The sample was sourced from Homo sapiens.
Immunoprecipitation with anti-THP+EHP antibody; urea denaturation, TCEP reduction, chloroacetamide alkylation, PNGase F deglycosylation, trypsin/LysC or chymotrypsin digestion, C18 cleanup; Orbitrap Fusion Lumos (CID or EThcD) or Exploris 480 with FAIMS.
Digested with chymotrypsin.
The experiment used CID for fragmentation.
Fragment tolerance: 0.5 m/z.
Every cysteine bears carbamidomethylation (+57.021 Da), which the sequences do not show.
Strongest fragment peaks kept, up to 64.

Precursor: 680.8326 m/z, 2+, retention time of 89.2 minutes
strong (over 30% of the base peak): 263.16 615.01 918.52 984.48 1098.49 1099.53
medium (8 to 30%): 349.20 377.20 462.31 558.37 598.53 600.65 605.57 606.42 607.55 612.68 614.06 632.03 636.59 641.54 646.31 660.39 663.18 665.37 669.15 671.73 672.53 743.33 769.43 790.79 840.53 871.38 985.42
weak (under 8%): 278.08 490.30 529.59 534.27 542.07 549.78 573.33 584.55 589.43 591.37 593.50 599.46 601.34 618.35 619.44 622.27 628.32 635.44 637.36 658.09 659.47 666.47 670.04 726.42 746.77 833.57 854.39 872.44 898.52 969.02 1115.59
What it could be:
  YGGVIQDDHIPF	0.99
PTMs: none | Monoisotopic mass: 1359.6459 Da | Precursor error: +3.5 ppm | Bonds covered: 6 of 11 | Observed mass: 1359.651 Da | Peptide ends: one end was not made by the enzyme
Assignments:
m/z 263.16: y2
m/z 628.32: y5
m/z 743.33: y6
m/z 871.38: y7
m/z 984.48: y8
m/z 278.08: b3
m/z 377.20: b4
m/z 490.30: b5
m/z 618.35: b6
m/z 1098.49: b10
m/z 854.39: y7-NH3
m/z 601.34: b6-NH3
m/z 349.20: a4
m/z 462.31: a5
m/z 671.73: p-H2O++
m/z 872.44: y7 M+1
m/z 1099.53: b10 M+1